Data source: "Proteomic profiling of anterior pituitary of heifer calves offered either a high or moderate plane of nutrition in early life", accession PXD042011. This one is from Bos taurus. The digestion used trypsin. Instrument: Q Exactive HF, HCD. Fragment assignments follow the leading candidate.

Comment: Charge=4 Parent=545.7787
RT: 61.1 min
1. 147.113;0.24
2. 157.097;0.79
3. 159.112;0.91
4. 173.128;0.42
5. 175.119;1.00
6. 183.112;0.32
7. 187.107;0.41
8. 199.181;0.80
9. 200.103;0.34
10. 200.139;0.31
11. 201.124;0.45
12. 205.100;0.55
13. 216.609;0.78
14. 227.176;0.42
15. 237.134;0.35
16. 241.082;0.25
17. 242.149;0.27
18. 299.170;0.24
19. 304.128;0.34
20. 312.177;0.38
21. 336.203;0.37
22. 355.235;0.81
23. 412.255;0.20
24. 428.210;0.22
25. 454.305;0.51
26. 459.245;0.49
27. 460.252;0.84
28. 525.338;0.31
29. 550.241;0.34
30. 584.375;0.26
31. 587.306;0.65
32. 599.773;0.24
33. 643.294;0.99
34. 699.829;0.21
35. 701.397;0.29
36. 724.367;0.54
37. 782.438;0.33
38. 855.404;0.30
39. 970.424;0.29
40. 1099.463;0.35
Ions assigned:
mz,ion
175.12,y1 +R
312.18,y2 +H
459.25,y3 +F
587.31,y4 +Q
724.37,y5 +H
855.40,y6 +M
428.21,y6²⁺
970.42,y7 +D
1099.46,y8 +E
550.24,y8²⁺
599.77,y9²⁺ +V
643.29,y10²⁺ +S
699.83,y11²⁺ +L
227.18,b2 +IL
355.24,b3 +Q
454.31,b4 +V
525.34,b5 +A
782.44,b7 +QE
199.18,a2
159.11,int. SV-CO
173.13,int. LS-CO
183.11,int. LS-H2O
187.11,int. SV
200.10,int. AQ
201.12,int. LS
242.15,int. LQ
299.17,int. QVA
412.26,int. LQVA
Best hit: ILQVAQELSVEDMHQFHR [99%]
Mods: none
Calculated mass: 2179.0844 Da
Share of listed intensity explained: 70%
Cleavages seen: 15 of 17
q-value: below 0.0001
Measured neutral mass: 2179.086 Da